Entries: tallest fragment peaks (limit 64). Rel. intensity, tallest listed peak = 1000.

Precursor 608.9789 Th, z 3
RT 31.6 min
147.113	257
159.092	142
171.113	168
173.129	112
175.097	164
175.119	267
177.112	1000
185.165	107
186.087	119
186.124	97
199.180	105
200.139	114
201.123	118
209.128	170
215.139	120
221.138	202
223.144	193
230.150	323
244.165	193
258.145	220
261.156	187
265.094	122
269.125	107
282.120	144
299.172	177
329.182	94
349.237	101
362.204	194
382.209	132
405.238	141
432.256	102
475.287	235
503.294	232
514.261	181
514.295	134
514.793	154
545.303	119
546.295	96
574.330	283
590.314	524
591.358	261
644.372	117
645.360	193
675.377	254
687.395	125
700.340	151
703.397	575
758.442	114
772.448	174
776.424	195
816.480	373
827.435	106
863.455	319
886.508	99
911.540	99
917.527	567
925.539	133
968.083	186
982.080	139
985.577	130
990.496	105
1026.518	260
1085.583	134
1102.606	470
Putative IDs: {"[Carbamidomethyl]-TVAGGAWVYSTTAAASVR": "65%"}
Marked peaks: y1 (175.12), y4 (432.26), y5 (503.29), y6 (574.33), y7 (675.38), y8 (776.42), y9 (863.46), y10 (1026.52), b2 (258.15), b3 (329.18), b6 (514.26), b7 (700.34), a2 (230.15), int(AGG) (186.09), immonium W (159.09)

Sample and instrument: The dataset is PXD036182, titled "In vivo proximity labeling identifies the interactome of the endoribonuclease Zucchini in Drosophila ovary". This sample is of Drosophila melanogaster origin. Sample details: material: ovary; genotype: transgenic Zucchini-TurboID; treatment: bait: Zucchini-TurboID; extract: streptavidin-enriched biotinylated peptides. Digestion was done with trypsin. The fragmentation method was HCD, and the measurements were made on Orbitrap Eclipse.